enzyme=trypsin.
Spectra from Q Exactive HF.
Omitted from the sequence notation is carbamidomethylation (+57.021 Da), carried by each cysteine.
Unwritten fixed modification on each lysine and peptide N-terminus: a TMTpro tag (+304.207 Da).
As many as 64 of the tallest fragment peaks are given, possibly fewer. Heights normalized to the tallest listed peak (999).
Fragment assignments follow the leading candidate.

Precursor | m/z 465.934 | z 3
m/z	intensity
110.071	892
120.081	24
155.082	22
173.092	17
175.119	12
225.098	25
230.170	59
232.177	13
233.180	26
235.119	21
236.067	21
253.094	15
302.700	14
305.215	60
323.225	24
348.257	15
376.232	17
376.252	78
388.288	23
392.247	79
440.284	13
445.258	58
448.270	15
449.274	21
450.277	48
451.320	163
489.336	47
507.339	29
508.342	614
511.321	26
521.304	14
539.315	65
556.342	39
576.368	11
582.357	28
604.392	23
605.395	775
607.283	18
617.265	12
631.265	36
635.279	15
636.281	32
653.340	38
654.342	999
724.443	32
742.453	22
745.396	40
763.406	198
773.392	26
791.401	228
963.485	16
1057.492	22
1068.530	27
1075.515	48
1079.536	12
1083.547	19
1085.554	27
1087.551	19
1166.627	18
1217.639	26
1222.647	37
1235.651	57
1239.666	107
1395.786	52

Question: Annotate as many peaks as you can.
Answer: Imm-H 110.071; Imm-F 120.081; int(PG) 155.082; int(DH-CO) 225.098; int(HP) 235.119; int(DH) 253.094; whole tag 305.215; b1 392.247; y1 451.320; y2 508.342; a2 511.321; b2-H2O 521.304; b2 539.315; y3 605.395; b3 654.342; y4-H2O 724.443; y4 742.453; a4 763.406; b4-H2O 773.392; b4 791.401; precursor 1395.786

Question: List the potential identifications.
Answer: SFDHPGK
Estimated confidence: firm

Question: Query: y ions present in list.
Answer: y1, y2, y3 and y4.

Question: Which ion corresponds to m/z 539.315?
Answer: The peak at m/z 539.315 is b2: the first 2 residues (SF), charge 1+.